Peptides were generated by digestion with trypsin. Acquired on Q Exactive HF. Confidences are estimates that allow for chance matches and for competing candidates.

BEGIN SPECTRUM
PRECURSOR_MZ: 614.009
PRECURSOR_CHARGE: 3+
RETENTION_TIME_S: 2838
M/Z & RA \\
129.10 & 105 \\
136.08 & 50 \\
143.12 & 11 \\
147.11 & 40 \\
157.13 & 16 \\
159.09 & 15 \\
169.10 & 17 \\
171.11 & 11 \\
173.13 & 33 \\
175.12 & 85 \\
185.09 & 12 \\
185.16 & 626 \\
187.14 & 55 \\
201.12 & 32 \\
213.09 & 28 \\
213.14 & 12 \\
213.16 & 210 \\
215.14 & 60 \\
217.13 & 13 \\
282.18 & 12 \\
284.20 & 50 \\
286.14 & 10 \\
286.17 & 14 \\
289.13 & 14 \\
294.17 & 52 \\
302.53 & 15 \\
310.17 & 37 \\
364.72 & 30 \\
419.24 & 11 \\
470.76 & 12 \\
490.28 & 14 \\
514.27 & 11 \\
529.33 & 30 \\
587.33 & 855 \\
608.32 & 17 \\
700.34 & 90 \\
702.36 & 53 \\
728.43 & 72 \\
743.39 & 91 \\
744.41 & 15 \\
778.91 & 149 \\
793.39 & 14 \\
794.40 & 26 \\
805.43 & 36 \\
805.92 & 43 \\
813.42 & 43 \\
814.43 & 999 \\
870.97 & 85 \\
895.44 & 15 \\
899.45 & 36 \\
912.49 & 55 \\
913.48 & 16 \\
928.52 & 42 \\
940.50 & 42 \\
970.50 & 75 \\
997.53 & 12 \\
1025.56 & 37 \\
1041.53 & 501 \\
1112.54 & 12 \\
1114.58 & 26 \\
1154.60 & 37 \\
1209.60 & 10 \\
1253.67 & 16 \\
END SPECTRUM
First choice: VIAATNRADILDPALMR
Certainty: firm
Lower-ranked matches: none
Modified residues: none | Calculated mass: 1839.0037 Da | Order not fixed by the main ion series: T5-R7, A8-D9, L15-M16
Peak assignments:
y15 2+: 814.43
y5: 587.33
a2: 185.16
b2: 213.16
y14 2+: 778.91
y13 2+: 743.39
y16 2+: 870.97
y1: 175.12
b9: 912.49
y6: 702.36
y5 2+: 294.17
b3: 284.20
y15-NH3 2+: 805.92
y8: 928.52
b10: 1025.56
y15-H2O 2+: 805.43
internal DP: 213.09
y10: 1114.58
parent-NH3 3+: 608.32
internal PA: 169.10
b12: 1253.67
y2-NH3: 289.13
y4: 490.28
internal DP-CO: 185.09
internal PAL: 282.18
y3: 419.24